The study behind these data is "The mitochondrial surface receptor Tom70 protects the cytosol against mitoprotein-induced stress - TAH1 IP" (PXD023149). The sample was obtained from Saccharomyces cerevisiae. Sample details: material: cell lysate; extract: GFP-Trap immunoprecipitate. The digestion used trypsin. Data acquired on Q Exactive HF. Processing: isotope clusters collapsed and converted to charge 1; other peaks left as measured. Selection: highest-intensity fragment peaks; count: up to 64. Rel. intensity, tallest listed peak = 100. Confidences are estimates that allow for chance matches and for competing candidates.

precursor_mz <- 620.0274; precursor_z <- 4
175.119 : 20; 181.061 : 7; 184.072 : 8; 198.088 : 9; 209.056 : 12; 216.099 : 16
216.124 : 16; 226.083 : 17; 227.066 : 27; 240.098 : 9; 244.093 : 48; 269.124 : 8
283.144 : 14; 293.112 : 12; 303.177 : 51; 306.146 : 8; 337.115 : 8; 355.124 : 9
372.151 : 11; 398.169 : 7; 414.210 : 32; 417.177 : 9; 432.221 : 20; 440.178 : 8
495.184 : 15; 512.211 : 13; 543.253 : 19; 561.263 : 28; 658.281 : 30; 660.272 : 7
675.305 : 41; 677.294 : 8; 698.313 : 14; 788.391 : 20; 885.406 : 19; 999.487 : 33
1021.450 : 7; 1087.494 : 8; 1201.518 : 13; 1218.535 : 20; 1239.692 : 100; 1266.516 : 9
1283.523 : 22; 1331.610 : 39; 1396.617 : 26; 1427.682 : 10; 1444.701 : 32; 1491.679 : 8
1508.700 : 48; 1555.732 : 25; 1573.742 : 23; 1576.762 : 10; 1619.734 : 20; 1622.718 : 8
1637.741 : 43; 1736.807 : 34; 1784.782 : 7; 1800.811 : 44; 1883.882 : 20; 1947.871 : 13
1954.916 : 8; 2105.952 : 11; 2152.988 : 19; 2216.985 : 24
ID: no reliable match